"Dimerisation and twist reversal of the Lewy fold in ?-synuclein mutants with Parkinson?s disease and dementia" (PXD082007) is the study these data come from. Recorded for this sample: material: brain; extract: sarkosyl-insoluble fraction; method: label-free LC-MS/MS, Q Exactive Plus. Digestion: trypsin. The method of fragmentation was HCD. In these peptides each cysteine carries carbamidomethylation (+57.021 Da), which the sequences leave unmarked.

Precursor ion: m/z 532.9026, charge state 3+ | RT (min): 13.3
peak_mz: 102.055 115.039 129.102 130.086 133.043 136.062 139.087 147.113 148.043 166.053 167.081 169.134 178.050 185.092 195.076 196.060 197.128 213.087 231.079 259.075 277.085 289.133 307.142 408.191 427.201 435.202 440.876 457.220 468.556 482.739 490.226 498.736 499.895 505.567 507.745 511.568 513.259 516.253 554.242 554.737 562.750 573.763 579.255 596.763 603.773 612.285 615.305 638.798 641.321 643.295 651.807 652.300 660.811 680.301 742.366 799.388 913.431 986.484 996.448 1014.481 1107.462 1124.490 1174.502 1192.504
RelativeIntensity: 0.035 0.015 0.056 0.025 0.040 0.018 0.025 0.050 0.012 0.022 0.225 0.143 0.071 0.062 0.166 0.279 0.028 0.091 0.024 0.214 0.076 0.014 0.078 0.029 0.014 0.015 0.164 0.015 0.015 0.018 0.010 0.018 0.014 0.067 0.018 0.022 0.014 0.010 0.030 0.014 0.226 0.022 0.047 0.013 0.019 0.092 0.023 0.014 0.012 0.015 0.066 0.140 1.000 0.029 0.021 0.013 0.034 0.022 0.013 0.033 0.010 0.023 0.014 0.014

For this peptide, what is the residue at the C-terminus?
Lysine, i.e. K.

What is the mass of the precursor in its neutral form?
1595.686 Da [(m/z − 1.00728) × 3].

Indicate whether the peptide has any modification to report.
Reportable modification: yes; oxidation on M2.

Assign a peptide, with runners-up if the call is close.
1) EM[+15.9949]PVCRQTGNTCK [confident, 99%]

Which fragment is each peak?
a1: 102.055
y1-H2O: 129.102
y1-NH3: 130.086
imm(C(cam)): 133.043
y1: 147.113
int. PV-CO: 169.134
int. PV: 197.128
b2-CH4SO: 213.087
b2-H2O: 259.075
b2: 277.085
y2-H2O: 289.133
y2: 307.142
y3: 408.191
y11+++: 440.876
y8++: 482.739
prec-CH4SO+++: 511.568
int. PVCR: 513.259
y9-NH3++: 554.242
y9++: 562.750
y5: 579.255
y10-NH3++: 603.773
y10++: 612.285
int. PVCRQ: 641.321
y11-H2O++: 651.807
y11-NH3++: 652.300
y11++: 660.811
y6: 680.301
int. PVCRQT: 742.366
y9-NH3: 1107.462
y9: 1124.490